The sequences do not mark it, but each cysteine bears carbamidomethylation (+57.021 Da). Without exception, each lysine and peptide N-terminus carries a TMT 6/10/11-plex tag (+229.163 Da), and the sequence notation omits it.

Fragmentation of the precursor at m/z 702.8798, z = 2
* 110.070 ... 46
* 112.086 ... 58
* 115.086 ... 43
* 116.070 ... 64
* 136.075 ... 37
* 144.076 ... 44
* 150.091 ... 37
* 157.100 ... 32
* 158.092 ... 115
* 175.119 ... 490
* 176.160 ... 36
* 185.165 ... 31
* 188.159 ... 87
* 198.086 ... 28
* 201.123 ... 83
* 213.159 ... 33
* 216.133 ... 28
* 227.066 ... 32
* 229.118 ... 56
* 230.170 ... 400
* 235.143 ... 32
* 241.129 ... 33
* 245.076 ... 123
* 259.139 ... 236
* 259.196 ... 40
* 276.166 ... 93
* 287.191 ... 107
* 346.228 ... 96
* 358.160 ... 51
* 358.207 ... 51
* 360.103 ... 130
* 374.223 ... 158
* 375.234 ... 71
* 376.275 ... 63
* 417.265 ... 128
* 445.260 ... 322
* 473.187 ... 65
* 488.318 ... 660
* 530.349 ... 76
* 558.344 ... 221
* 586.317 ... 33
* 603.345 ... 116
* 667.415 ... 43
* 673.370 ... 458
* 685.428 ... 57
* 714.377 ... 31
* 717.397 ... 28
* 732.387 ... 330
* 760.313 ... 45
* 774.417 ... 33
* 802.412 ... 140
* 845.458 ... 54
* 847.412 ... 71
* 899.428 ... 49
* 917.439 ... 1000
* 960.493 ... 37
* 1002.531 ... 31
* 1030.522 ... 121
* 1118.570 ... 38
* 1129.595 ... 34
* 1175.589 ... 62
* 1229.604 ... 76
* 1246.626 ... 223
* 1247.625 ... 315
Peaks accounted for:
| m/z | ion |
|---|---|
| 175.119 | y1 +R |
| 276.166 | y2 +T |
| 375.234 | y3 +V |
| 488.318 | y4 +I |
| 603.345 | y5 +D |
| 732.387 | y6 +E |
| 847.412 | y7 +D |
| 960.493 | y8 +I |
| 1118.570 | y10 +SA |
| 287.191 | b1 +G |
| 374.223 | b2 +S |
| 445.260 | b3 +A |
| 558.344 | b4 +I |
| 673.370 | b5 +D |
| 802.412 | b6 +E |
| 917.439 | b7 +D |
| 1030.522 | b8 +I |
| 1129.595 | b9 +V |
| 158.092 | y1-NH3 |
| 259.139 | y2-NH3 |
| 358.207 | y3-NH3 |
| 586.317 | y5-NH3 |
| 714.377 | y6-H2O |
| 899.428 | b7-H2O |
| 259.196 | a1 |
| 346.228 | a2 |
| 417.265 | a3 |
| 530.349 | a4 |
| 774.417 | a6 |
| 1002.531 | a8 |
| 185.165 | int IV-CO |
| 201.123 | int VT |
| 213.159 | int IV |
| 227.066 | int DE-H2O |
| 229.118 | int ID |
| 245.076 | int DE |
| 358.160 | int IDE |
| 360.103 | int DED |
| 473.187 | int IDED |
| 112.086 | immonium R-NH3 |
| 230.170 | whole tag |
Top hit: GSAIDEDIVTR (confidence 99%)
Formula: C56[13C]4H102N15[15N]O22; Monoisotopic mass: 1403.7459 Da; Error: -0.6 ppm; Matched intensity: 81%; Backbone bonds with an ion: 10 of 10; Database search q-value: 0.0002; Source protein: Torsin-1B (TOR1B, O14657); Location: 296-306; Organism: Homo sapiens; Residues the ladder does not order: none

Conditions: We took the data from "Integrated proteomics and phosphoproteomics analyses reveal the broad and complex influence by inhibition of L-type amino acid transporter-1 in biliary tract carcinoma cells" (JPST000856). The sample originates from Homo sapiens. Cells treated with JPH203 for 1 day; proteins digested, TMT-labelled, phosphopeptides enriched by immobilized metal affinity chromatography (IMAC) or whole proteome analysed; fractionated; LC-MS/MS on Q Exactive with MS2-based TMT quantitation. Recorded for this sample: strain: KKU-100; material: biliary tract cancer cells; extract: whole proteome. Digestion protease: trypsin. Acquisition was done on Q Exactive.